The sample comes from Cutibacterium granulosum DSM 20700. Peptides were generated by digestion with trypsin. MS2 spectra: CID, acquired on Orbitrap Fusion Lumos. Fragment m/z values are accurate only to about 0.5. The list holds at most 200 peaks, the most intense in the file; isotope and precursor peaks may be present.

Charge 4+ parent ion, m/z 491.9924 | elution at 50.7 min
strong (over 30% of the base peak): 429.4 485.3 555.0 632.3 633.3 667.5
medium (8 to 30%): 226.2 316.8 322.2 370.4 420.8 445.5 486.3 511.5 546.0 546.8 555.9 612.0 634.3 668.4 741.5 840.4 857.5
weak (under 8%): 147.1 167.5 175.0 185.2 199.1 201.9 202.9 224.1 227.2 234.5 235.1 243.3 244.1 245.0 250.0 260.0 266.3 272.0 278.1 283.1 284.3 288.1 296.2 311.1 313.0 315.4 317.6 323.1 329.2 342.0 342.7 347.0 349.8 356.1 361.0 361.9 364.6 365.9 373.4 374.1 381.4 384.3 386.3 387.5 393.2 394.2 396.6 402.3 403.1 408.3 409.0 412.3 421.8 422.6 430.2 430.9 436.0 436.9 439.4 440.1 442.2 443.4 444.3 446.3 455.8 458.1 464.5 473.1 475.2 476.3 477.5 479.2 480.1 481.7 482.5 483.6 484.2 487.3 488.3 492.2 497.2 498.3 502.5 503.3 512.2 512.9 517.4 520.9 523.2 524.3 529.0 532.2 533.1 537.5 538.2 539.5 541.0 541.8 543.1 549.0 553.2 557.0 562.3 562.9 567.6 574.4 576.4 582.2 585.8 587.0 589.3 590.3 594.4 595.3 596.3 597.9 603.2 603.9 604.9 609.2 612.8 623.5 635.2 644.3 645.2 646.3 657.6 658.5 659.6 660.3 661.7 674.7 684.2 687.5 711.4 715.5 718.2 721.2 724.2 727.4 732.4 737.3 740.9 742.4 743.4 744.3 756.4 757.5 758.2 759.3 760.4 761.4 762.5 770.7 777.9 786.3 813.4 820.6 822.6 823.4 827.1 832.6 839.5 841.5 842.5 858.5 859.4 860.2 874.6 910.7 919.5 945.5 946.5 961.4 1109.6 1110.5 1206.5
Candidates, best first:
  HKPFFSNYSPQFYFR	99%
Mods: none; Chemical formula: C97H125N23O22; Precursor mass error: +1.8 ppm; Explained intensity: 69%; Protein match: Elongation factor Tu (tuf, U1G9Y4); Organism: Cutibacterium granulosum; Measured neutral mass: 1963.940 Da; Stretches of unproven order: H1-Y8, F14-R15
Interpreted peaks: 322.2 y2, 485.3 y3, 243.3 y3^2, 632.3 y4, 316.8 y4^2, 760.4 y5, 857.5 y6, 429.4 y6^2, 511.5 b8^2, 555.0 b9^2, 370.4 b9^3, 667.5 b11^2, 445.5 b11^3, 740.9 b12^2, 743.4 y5-NH3, 420.8 b7-H2O^2, 658.5 b11-H2O^2, 546.0 b9-H2O^2 or y8-NH3^2, 840.4 y6-NH3 or b7-H2O, 486.3 y3 isotope, 633.3 y4 isotope, 761.4 y5 isotope